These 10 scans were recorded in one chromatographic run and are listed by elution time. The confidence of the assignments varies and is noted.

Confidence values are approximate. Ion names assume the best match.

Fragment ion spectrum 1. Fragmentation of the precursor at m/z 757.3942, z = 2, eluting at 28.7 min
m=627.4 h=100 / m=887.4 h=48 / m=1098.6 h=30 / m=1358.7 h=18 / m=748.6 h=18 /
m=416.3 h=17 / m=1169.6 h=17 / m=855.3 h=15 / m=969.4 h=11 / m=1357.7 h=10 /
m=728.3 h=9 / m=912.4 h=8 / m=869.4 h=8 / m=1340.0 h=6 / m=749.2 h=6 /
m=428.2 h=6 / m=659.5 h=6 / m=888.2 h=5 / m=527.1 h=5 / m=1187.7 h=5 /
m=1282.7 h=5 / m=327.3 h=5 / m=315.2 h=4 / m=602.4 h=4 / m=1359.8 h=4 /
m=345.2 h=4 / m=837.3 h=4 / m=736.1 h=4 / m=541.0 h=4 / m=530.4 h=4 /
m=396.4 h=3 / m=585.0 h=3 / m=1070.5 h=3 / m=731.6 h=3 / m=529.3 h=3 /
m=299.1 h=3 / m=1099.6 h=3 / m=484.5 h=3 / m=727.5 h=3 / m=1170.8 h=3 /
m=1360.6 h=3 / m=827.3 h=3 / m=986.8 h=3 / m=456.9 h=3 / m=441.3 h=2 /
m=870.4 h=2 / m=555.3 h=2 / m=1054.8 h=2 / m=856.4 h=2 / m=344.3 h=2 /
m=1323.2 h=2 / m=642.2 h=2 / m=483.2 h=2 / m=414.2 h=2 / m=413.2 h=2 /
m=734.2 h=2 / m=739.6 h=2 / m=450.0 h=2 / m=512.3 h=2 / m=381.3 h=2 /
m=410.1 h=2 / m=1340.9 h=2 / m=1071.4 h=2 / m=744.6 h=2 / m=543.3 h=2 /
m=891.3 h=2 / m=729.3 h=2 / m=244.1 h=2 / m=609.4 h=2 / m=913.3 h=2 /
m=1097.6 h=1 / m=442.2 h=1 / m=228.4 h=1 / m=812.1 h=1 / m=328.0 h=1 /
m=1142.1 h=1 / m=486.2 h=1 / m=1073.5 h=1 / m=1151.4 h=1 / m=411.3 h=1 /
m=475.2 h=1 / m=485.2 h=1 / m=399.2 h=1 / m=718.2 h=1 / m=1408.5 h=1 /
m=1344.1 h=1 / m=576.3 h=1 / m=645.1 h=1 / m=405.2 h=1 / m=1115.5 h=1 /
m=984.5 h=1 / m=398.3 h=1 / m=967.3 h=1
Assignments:
- 327.3: y3-H2O+
- 345.2: y3+
- 416.3: y4+
- 530.4: b3+
- 602.4: y6+
- 627.4: b4+
- 659.5: y7+
- 728.3: a5+
- 748.6: prec-H2O++
- 837.3: b6-H2O+
- 855.3: b6+
- 856.4: b6+ isotope
- 869.4: y9-H2O+
- 887.4: y9+
- 912.4: b7+
- 913.3: b7+ isotope
- 969.4: b8+
- 1098.6: b9+
- 1099.6: b9+ isotope
- 1169.6: b10+
- 1170.8: b10+ isotope
- 1282.7: b11+
Ranking: {"[TMT6plex]-VNSD[Dehydrated]EVGGEALGR": "fairly confident", "[TMT6plex]-VNS[Dehydrated]DEVGGEALGR": "doubtful"}
Localization is not certain.
Elemental formula: C60[13C]4H105N18[15N]O23
Precursor mass error: +0.2 ppm
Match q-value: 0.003

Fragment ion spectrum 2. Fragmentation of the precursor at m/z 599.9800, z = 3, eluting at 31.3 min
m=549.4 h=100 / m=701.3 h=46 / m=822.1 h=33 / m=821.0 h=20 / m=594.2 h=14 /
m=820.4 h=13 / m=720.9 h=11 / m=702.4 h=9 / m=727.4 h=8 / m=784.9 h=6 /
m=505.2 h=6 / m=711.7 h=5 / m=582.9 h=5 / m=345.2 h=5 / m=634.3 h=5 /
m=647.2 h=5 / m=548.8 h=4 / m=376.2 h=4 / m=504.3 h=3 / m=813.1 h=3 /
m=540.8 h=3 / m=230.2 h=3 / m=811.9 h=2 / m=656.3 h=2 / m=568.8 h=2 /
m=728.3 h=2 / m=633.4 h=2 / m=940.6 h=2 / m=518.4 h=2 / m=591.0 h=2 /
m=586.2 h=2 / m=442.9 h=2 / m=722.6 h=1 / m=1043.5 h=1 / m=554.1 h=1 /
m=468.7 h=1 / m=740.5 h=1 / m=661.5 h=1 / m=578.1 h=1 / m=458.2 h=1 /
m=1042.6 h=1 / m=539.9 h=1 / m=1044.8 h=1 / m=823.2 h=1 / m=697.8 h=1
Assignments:
- 345.2: b1+
- 376.2: y1+
- 505.2: y2+
- 549.4: y7++
- 594.2: prec-H2O+++
- 647.2: b9++
- 656.3: y3+
- 701.3: b4+
- 702.4: b4+ isotope
- 711.7: b10++
- 727.4: y10++
Ranking: {"[TMT6plex]-DIQDVNVEEEK[TMT6plex] with a sodium ion in place of a proton (+21.982 Da); the site is not settled": "fairly confident"}
Species: Mus musculus

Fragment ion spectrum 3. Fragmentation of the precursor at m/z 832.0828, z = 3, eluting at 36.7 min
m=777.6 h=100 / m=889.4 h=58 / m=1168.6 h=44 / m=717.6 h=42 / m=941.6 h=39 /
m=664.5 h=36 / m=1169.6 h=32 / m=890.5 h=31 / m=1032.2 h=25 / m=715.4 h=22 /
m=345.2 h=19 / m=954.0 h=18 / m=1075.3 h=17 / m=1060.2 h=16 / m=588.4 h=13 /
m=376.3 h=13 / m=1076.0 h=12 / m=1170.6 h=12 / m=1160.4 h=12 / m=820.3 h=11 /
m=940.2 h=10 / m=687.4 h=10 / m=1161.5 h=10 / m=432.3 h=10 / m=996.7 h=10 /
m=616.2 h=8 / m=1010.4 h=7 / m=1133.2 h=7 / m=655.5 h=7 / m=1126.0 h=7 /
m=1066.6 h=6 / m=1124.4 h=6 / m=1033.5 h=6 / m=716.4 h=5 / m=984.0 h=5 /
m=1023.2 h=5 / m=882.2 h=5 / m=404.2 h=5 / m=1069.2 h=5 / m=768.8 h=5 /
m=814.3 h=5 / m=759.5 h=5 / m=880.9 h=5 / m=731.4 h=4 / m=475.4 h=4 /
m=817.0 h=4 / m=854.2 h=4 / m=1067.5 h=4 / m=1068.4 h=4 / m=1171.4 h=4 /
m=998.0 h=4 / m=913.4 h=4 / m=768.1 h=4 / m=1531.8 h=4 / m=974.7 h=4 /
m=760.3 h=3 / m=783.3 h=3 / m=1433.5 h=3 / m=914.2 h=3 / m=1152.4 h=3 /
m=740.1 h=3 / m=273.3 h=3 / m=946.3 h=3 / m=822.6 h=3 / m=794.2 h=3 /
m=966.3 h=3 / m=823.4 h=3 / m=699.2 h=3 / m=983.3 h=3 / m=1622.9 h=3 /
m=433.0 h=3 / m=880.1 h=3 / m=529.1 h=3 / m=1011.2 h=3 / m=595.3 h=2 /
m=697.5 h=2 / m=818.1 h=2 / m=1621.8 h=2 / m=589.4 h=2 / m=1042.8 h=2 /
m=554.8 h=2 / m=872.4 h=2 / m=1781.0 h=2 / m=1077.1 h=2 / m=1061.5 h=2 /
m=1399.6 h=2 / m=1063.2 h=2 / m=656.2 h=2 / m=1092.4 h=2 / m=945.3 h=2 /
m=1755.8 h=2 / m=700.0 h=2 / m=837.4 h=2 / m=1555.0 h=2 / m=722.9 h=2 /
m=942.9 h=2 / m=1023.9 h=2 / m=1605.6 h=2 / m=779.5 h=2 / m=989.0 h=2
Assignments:
- 345.2: b1+
- 376.3: y1+
- 404.2: a2+
- 432.3: b2+
- 475.4: y2+
- 588.4: y3+ or a4+
- 595.3: b9++
- 687.4: a5+
- 715.4: b5+
- 716.4: b5+ isotope
- 717.6: y4+
- 731.4: b12++
- 777.6: y12++
- 889.4: b15++
- 940.2: y15++
- 941.6: b7+
- 954.0: b16++
- 1032.2: y17++
- 1060.2: b18++
- 1075.3: y18++
Ranking: {"[TMT6plex]-DSPSVPEPEGSQSNDELVK[TMT6plex], carrying a sodium ion in place of a proton (+21.982 Da) at an undetermined site": "fairly confident"}
Species: Mus musculus

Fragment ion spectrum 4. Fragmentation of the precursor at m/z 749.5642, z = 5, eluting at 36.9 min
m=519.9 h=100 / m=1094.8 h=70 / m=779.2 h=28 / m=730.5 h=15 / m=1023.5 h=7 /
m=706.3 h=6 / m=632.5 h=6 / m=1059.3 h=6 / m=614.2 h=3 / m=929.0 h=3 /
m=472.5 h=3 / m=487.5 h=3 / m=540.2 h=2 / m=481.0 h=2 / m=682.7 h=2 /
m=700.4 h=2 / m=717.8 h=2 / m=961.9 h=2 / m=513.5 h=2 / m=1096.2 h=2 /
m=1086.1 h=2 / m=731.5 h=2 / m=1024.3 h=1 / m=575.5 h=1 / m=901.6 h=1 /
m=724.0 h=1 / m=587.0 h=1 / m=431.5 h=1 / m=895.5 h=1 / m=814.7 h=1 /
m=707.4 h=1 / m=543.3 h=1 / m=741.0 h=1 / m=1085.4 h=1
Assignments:
- 481.0: b8++
- 540.2: y7++
- 614.2: y3+
- 632.5: y9++
- 730.5: y11++
- 779.2: y12++
- 929.0: y23+++
- 1023.5: b17++
- 1059.3: b18++
- 1094.8: b19++
Ranking: {"[TMT6plex]-GSETSAVVTEEDDDDEDAAPPVIAPRPDHTK[TMT6plex], carrying a sodium ion in place of a proton (+21.982 Da) at an undetermined site": "tentative"}

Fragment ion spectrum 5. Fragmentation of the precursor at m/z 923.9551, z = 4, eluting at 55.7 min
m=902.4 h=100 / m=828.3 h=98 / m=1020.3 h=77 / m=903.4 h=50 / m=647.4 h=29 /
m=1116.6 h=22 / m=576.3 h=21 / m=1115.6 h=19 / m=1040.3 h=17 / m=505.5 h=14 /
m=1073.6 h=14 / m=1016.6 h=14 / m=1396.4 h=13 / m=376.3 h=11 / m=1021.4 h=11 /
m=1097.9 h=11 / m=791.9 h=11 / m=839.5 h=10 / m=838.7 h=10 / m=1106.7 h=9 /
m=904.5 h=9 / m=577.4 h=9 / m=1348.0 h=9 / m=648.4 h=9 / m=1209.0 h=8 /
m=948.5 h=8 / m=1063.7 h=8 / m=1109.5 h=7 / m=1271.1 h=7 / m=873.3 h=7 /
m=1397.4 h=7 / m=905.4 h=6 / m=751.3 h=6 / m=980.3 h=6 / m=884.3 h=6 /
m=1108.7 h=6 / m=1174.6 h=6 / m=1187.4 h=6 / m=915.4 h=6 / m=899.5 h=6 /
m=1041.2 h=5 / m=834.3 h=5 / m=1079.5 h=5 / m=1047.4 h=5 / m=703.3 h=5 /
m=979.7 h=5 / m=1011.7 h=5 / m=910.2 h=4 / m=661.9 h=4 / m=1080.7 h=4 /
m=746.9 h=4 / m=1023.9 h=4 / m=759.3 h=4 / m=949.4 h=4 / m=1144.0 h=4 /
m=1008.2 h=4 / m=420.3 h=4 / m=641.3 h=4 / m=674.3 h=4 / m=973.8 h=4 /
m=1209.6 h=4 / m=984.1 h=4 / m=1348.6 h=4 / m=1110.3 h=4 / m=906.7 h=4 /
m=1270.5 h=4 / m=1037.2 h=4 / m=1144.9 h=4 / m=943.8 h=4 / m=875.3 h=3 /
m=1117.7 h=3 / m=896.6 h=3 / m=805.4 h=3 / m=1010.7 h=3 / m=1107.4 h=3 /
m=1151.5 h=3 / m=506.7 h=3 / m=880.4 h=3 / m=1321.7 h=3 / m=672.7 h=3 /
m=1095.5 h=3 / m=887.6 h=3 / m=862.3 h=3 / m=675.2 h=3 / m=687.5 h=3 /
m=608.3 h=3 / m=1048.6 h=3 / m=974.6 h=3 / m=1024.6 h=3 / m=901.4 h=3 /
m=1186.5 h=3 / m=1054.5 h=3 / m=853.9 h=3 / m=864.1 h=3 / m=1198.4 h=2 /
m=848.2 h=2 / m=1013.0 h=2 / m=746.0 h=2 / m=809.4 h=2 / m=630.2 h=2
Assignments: nothing assigned
Ranking: no peptide assigned

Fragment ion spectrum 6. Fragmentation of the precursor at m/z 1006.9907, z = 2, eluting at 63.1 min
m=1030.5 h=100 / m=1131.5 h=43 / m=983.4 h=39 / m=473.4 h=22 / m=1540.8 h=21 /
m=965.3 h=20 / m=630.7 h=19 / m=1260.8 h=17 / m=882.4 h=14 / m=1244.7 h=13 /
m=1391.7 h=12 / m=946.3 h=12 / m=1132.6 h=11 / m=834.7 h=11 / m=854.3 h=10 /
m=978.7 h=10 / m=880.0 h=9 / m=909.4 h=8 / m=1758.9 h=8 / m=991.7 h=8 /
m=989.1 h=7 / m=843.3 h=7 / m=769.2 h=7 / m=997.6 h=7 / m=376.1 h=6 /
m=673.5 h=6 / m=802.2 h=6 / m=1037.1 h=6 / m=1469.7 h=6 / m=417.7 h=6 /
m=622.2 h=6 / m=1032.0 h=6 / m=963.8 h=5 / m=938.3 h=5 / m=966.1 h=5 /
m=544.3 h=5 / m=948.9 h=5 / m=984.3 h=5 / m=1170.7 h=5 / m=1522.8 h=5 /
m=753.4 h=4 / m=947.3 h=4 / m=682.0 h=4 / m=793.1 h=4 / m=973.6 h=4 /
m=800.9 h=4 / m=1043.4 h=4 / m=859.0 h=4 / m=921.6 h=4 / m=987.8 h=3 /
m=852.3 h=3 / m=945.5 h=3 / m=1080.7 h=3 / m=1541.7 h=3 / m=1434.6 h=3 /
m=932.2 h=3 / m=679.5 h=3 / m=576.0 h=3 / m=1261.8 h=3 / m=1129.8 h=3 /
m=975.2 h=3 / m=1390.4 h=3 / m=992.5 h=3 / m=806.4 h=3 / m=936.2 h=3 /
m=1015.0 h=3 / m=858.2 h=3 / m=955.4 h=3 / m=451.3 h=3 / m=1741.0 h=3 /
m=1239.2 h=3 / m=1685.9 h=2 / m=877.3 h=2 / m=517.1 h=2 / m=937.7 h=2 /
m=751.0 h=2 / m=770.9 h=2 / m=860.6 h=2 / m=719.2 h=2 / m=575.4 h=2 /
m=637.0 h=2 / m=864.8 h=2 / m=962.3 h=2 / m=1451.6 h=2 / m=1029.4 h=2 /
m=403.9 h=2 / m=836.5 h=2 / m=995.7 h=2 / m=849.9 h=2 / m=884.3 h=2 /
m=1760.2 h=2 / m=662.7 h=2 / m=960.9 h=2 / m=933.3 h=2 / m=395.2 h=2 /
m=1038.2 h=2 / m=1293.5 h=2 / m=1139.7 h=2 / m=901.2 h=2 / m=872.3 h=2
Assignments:
- 473.4: y2+
- 544.3: y3+
- 622.2: b5+
- 673.5: y4+
- 769.2: b6+
- 854.3: a7+
- 882.4: b7+
- 955.4: a8+
- 965.3: b8-H2O+
- 983.4: b8+
- 984.3: b8+ isotope
- 1030.5: y7+
- 1131.5: y8+
- 1132.6: y8+ isotope
- 1244.7: y9+
- 1391.7: y10+
- 1451.6: b12-H2O+
- 1469.7: b12+
- 1540.8: b13+
- 1541.7: b13+ isotope
Ranking: {"AEEYEFLTPMEEAPK[TMT6plex]": "confident"}
Elemental formula: C88[13C]4H138N17[15N]O30S
Precursor mass error: +0.8 ppm
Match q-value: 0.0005
Species: Mus musculus

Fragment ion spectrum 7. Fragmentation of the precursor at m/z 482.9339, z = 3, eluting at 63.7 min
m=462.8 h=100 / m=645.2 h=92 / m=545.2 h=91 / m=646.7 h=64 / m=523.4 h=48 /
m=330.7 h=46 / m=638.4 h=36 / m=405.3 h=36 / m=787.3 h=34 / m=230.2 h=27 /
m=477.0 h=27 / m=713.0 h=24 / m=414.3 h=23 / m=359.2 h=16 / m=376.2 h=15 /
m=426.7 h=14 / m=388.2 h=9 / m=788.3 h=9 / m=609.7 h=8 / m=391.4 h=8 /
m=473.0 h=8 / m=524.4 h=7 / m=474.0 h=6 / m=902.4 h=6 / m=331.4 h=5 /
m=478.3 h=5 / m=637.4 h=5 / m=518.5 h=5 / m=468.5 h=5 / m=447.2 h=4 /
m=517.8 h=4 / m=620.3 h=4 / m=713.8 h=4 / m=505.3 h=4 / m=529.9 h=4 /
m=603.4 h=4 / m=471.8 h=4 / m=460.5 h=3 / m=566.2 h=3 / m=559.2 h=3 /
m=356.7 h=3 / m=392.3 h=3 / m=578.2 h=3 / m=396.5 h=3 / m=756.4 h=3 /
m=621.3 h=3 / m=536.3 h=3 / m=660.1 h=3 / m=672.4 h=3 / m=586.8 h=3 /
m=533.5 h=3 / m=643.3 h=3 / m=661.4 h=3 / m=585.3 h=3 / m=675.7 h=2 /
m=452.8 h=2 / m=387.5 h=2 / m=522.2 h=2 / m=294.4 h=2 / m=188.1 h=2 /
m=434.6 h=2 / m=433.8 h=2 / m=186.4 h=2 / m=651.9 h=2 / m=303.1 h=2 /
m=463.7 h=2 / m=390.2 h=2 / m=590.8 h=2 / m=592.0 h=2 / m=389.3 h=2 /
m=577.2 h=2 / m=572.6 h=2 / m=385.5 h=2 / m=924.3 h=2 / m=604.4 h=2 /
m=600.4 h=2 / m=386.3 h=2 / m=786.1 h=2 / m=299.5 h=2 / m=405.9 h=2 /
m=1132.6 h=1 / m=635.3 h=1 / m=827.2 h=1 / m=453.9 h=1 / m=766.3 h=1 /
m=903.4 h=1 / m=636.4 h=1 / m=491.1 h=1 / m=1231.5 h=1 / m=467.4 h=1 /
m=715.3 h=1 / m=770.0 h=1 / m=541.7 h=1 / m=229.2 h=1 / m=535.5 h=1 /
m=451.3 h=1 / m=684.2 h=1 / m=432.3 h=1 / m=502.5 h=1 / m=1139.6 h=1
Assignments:
- 330.7: y3++
- 359.2: b1+
- 376.2: y1+
- 388.2: y4++
- 462.8: b6++
- 477.0: prec-H2O+++
- 505.3: y2-H2O+
- 523.4: y2+
- 524.4: y2+ isotope
- 545.2: y7++
- 559.2: b3+
- 643.3: y3-NH3+
- 672.4: b4+
- 787.3: b5+
- 788.3: b5+ isotope
Ranking: {"[TMT6plex]-ELSLDDFK[TMT6plex], carrying a sodium ion in place of a proton (+21.982 Da) at an undetermined site": "fairly confident"}

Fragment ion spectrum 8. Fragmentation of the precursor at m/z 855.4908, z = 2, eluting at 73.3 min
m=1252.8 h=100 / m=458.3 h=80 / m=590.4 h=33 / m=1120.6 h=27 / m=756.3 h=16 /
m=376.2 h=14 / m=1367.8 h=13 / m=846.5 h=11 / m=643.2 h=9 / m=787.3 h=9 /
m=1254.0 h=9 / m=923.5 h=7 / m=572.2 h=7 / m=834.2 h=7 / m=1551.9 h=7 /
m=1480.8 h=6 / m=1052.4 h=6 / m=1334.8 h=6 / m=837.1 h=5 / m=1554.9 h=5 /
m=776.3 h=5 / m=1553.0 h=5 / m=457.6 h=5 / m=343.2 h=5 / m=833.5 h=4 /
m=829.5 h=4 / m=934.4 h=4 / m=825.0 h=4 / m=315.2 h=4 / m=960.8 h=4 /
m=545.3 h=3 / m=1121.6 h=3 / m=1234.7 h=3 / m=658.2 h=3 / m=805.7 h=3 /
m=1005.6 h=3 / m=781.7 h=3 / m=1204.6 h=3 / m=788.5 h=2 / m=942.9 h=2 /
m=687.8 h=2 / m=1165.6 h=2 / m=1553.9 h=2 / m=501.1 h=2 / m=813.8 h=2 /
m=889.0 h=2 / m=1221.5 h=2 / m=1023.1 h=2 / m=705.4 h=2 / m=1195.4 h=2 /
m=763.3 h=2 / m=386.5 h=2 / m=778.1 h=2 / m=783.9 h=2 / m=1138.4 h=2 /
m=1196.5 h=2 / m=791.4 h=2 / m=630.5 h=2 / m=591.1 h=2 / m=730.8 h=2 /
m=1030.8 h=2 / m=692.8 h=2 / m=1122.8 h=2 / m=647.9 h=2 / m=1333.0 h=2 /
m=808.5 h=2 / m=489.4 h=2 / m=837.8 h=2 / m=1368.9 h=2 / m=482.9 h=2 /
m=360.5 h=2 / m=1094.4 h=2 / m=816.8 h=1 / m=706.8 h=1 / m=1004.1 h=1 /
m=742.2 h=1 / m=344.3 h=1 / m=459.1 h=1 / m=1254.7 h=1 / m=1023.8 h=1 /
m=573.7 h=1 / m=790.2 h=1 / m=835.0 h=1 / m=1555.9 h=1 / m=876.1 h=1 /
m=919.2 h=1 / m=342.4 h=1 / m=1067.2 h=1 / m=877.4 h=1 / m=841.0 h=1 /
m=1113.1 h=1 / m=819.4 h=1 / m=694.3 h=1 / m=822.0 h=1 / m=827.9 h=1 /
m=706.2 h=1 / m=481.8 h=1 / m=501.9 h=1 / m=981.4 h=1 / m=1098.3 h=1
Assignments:
- 315.2: a1+
- 343.2: b1+
- 376.2: y1+
- 458.3: b2+
- 459.1: b2+ isotope
- 545.3: b3+
- 590.4: y3+
- 705.4: y4+
- 787.3: b5+
- 788.5: b5+ isotope
- 846.5: prec-H2O++
- 923.5: y6+
- 934.4: b6+
- 1005.6: b7+
- 1052.4: y7+
- 1120.6: b8+
- 1121.6: b8+ isotope
- 1165.6: y8+
- 1204.6: b9-NH3+
- 1221.5: b9+
- 1234.7: y9-H2O+
- 1252.8: y9+
- 1334.8: b10+
- 1367.8: y10+
- 1368.9: y10+ isotope
Ranking: {"[TMT6plex]-LN[Deamidated]SIEFADTIK[TMT6plex]": "confident"}
Elemental formula: C72[13C]8H130N14[15N]2O24
Precursor mass error: +1.0 ppm
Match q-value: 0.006
Species: Mus musculus

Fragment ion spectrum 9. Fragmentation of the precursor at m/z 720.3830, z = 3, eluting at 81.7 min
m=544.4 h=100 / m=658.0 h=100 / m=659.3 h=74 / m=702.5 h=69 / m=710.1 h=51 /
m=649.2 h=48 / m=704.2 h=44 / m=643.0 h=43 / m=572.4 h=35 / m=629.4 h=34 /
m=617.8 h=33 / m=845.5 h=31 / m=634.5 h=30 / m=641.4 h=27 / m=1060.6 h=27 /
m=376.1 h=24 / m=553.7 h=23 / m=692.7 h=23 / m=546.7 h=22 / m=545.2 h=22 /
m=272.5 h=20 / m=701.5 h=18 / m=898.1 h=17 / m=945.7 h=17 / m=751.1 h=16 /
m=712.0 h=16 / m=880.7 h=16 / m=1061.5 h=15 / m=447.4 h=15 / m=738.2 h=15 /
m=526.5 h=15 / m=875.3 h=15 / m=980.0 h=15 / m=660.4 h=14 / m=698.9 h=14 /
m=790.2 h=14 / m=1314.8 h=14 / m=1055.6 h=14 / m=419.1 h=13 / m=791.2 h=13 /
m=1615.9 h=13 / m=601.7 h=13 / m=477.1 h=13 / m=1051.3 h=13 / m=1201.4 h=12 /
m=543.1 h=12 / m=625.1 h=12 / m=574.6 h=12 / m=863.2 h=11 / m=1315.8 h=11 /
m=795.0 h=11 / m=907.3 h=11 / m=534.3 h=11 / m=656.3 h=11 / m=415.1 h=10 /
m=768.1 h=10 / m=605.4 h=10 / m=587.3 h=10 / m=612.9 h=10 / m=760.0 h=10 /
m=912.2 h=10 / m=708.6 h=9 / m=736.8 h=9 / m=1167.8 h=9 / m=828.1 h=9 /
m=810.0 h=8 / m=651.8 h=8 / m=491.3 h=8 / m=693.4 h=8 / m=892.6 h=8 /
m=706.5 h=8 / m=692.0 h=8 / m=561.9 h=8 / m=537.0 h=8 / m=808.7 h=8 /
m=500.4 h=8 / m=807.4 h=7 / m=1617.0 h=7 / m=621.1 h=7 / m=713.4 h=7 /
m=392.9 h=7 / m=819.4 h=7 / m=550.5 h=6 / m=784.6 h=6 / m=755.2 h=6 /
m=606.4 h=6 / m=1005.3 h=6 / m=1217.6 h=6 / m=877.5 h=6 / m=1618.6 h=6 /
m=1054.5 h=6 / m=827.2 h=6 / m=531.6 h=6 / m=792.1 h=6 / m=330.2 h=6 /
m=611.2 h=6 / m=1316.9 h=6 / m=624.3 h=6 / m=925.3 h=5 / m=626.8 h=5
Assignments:
- 330.2: y4++
- 447.4: y2+
- 526.5: y3-H2O+
- 544.4: y3+
- 545.2: y3+ isotope
- 617.8: y8++
- 624.3: b6-NH3+
- 641.4: b6+
- 658.0: b12++
- 659.3: y4+
- 660.4: y4+ isotope
- 751.1: b13++ or y11-H2O++
- 760.0: y11++
- 807.4: y12-H2O++
- 808.7: b14++
- 845.5: y5+
- 880.7: y13++
- 892.6: b16++
- 1054.5: b10+
- 1217.6: y8-NH3+
- 1314.8: b12+
- 1315.8: b12+ isotope
- 1615.9: b14+
- 1617.0: b14+ isotope
Ranking: {"TNPSQLNAVEFLWDPAK[TMT6plex]": "confident"}
Elemental formula: C96[13C]4H152N23[15N]O29
Precursor mass error: +0.5 ppm
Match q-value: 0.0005

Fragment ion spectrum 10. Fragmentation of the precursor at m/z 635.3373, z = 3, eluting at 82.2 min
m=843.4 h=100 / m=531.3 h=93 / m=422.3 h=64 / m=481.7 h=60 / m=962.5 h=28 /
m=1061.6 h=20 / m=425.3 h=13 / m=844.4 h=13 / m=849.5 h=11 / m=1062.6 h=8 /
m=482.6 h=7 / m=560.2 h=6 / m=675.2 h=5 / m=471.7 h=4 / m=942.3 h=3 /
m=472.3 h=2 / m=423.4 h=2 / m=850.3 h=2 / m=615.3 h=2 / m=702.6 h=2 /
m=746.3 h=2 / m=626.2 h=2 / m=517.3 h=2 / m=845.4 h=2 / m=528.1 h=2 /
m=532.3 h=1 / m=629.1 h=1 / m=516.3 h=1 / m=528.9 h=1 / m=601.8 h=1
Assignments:
- 422.3: y7++
- 425.3: b5++
- 471.7: y8++
- 481.7: b6++
- 531.3: b7++
- 560.2: y4+
- 615.3: b9++
- 675.2: y5+
- 746.3: y6+
- 843.4: y7+
- 844.4: y7+ isotope
- 849.5: b5+
- 942.3: y8+
- 962.5: b6+
- 1061.6: b7+
- 1062.6: b7+ isotope
Ranking: {"[TMT6plex]-IMEVFLVPADPQC[Carbamidomethyl]R": "confident"}
Elemental formula: C82[13C]4H139N20[15N]O23S2
Precursor mass error: +0.1 ppm
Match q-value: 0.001
Species: Mus musculus

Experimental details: Species in the dataset: Homo sapiens and Mus musculus. Proteolysis was carried out with trypsin. The spectra were recorded with CID fragmentation. The fragment scans are low resolution (about ±0.5 m/z).